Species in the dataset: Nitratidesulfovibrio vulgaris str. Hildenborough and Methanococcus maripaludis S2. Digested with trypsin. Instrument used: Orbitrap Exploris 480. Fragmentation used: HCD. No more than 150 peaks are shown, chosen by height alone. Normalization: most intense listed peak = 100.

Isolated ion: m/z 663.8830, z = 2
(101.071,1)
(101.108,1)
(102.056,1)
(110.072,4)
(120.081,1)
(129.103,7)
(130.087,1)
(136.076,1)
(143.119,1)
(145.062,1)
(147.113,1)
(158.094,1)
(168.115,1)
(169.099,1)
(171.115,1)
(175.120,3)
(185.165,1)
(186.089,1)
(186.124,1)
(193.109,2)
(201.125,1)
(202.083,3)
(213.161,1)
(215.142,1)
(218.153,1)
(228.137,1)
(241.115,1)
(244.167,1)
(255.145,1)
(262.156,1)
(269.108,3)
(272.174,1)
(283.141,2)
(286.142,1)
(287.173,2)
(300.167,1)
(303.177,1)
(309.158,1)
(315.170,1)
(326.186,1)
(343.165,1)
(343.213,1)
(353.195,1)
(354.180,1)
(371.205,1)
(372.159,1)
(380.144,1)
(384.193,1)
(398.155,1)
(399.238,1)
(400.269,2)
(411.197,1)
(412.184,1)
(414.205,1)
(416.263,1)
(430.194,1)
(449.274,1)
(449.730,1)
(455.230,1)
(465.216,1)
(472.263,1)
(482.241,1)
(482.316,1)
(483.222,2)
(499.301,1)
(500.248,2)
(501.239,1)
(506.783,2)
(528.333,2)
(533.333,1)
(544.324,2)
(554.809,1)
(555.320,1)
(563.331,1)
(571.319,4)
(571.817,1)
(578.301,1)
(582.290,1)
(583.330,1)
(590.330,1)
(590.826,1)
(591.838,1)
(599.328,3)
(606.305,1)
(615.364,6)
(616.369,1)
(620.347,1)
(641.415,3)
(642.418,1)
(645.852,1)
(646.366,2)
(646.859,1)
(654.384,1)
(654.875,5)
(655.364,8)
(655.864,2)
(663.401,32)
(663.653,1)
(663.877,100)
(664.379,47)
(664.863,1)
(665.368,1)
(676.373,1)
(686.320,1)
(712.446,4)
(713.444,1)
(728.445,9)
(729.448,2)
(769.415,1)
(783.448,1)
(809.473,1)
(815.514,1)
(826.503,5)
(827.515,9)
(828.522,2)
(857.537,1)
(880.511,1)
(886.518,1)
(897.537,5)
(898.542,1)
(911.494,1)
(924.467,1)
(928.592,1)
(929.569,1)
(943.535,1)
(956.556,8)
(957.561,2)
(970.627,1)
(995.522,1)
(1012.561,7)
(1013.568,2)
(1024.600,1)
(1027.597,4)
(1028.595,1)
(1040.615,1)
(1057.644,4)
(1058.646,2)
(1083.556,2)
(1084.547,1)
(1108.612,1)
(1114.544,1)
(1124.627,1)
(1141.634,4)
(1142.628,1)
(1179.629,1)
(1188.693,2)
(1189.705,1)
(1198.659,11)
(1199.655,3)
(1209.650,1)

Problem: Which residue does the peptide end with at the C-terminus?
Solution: It is arginine (R).

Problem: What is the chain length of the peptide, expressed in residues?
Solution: Number of residues: 13.

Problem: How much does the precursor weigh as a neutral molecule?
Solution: Multiplying (m/z − 1.00728) by 2 gives a neutral mass of 1325.751 Da.

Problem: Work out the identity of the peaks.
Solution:
175.120 y1
303.177 y3
416.263 y4
544.324 y5
615.364 y6
728.445 y7
827.515 y8
956.556 y9
1027.597 y10
1141.634 y11
571.319 y11^2
1198.659 y12
186.124 b2
300.167 b3
371.205 b4
500.248 b5
783.448 b8
911.494 b9
158.094 y1-17
399.238 y4-17
590.826 y12-18^2
168.115 b2-18
169.099 b2-17
283.141 b3-17
353.195 b4-18
354.180 b4-17
482.241 b5-18
483.222 b5-17
582.290 b6-17
101.108 a1
272.174 a3
343.213 a4
654.875 precursor-18^2
655.364 precursor-17^2
663.877 precursor^2
143.119 internal-LG-28
171.115 internal-LG
185.165 internal-VL-28
186.089 internal-NA
213.161 internal-VL
101.071 Q immonium
102.056 E immonium
571.817 y11^2 isotope
616.369 y6 isotope
655.864 precursor-17^2 isotope
664.379 precursor^2 isotope
729.448 y7 isotope
828.522 y8 isotope
957.561 y9 isotope
1028.595 y10 isotope
1142.628 y11 isotope
1199.655 y12 isotope

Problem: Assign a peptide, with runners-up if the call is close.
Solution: KGNAEVLAQLGAR, secure

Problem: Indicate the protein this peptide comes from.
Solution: Riboflavin biosynthesis protein (ribF, Q72EW8, Nitratidesulfovibrio vulgaris), residues 134 to 146.